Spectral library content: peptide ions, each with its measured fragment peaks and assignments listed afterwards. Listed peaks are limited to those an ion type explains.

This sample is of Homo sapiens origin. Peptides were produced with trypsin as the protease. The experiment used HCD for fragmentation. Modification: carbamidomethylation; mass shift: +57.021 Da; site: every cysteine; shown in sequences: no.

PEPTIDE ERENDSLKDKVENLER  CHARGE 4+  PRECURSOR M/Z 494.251
<peaks>
m/z 158.0917, Int. 3 = y1-17
m/z 173.1285, Int. 28 = int SL-28
m/z 175.1190, Int. 72 = y1
m/z 183.1116, Int. 6 = int SL-18
m/z 200.1394, Int. 7 = int NL-28
m/z 201.1234, Int. 17 = int SL
m/z 228.1345, Int. 5 = int NL
m/z 229.1180, Int. 4 = int VE
m/z 243.1337, Int. 4 = int LE
m/z 286.1508, Int. 8 = b2
m/z 304.1615, Int. 52 = y2
m/z 357.2137, Int. 6 = int LKD
m/z 415.1979, Int. 4 = b3
m/z 417.2449, Int. 63 = y3
m/z 444.2472, Int. 9 = y7^2
m/z 501.7668, Int. 8 = y8^2
m/z 511.2243, Int. 6 = b4-18
m/z 514.2619, Int. 8 = y4-17
m/z 531.2889, Int. 89 = y4
m/z 565.8123, Int. 20 = y9^2
m/z 622.3604, Int. 6 = y10^2
m/z 626.2520, Int. 24 = b5-18
m/z 642.3263, Int. 8 = y5-18
m/z 644.2622, Int. 100 = b5
m/z 660.3330, Int. 49 = y5
m/z 713.2816, Int. 21 = b6-18
m/z 731.2910, Int. 44 = b6
m/z 759.4103, Int. 23 = y6
m/z 844.3813, Int. 22 = b7
m/z 1002.5317, Int. 8 = y8
</peaks>
Estimated confidence: 99%

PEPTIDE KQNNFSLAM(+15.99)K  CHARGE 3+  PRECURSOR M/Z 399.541
<peaks>
m/z 120.0809, Int. 100 = b2-18^2
m/z 129.1022, Int. 44 = y1-18
m/z 130.0865, Int. 14 = y1-17
m/z 147.1126, Int. 19 = y1
m/z 230.1498, Int. 16 = y2-64
m/z 240.1343, Int. 3 = b2-17
m/z 294.1477, Int. 17 = y2
m/z 301.1864, Int. 16 = y3-64
m/z 365.1861, Int. 27 = y3
m/z 414.2692, Int. 17 = y4-64
m/z 468.2188, Int. 37 = b4-17
m/z 478.2686, Int. 19 = y4
m/z 485.2455, Int. 21 = b4
m/z 565.3010, Int. 26 = y5
m/z 615.2927, Int. 4 = b5-17
</peaks>
Estimated confidence: 99%

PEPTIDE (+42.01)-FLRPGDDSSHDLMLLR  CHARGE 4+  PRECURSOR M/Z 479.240
<peaks>
m/z 104.0532, Int. 5 = immonium M
m/z 110.0719, Int. 100 = immonium H
m/z 120.0810, Int. 41 = immonium F
m/z 158.0927, Int. 6 = y1-17
m/z 162.0918, Int. 97 = a1
m/z 175.1195, Int. 36 = y1
m/z 199.1805, Int. 6 = int LL-28
m/z 201.1229, Int. 7 = int DL-28
m/z 217.1366, Int. 6 = int LM-28
m/z 227.1750, Int. 5 = int LL
m/z 229.1168, Int. 7 = int DL
m/z 245.1321, Int. 9 = int LM
m/z 253.0937, Int. 11 = int HD
m/z 270.1921, Int. 10 = y2-18
m/z 271.1759, Int. 11 = y2-17
m/z 275.1758, Int. 11 = a2
m/z 288.2030, Int. 14 = y2
m/z 360.1591, Int. 7 = int DLM
m/z 384.2624, Int. 5 = y3-17
m/z 385.1372, Int. 5 = int PGDD
m/z 401.2878, Int. 24 = y3
m/z 423.8546, Int. 11 = b11^3
m/z 449.2542, Int. 10 = y7^2
m/z 459.2701, Int. 7 = b3
m/z 532.3287, Int. 39 = y4
m/z 539.2958, Int. 7 = b4-17
m/z 575.6321, Int. 7 = y15^3
m/z 635.2798, Int. 11 = b11^2
m/z 645.4119, Int. 41 = y5
m/z 760.4395, Int. 49 = y6
m/z 843.3987, Int. 11 = b7
m/z 912.4229, Int. 5 = b8-18
m/z 930.4338, Int. 6 = b8
m/z 1017.4614, Int. 6 = b9
</peaks>
Estimated confidence: 90%